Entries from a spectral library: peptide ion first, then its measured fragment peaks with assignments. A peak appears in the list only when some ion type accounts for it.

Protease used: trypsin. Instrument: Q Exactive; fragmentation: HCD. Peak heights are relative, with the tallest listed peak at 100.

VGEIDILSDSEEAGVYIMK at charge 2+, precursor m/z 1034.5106
147.113=15% y1
157.097=32% b2
187.071=36% internal GE
201.123=16% internal LS
215.139=11% internal EI-CO
227.175=8% internal IL
229.118=32% internal ID
243.134=8% internal EI
249.159=7% internal YI-CO
258.144=13% a3
277.154=10% internal YI
278.153=42% y2
286.139=99% b3
300.155=26% internal GEI
320.160=9% internal GVY
340.150=11% internal EID-H2O
342.202=30% internal IDI
358.160=11% internal EID
371.228=19% a4
391.237=20% y3
399.223=24% b4
415.182=44% internal GEID
486.253=12% a5
496.240=27% b5-H2O
514.250=74% b5
554.300=73% y4
599.340=13% a6
627.335=29% b6
653.369=9% y5
710.390=34% y6
740.419=7% b7
781.427=24% y7
910.468=14% y8
1039.511=11% y9
1126.544=29% y10
1241.572=29% y11
1328.603=100% y12
1423.678=8% y13-H2O
1441.688=83% y13
1554.770=19% y14
1669.798=31% y15
Reliability: 0.99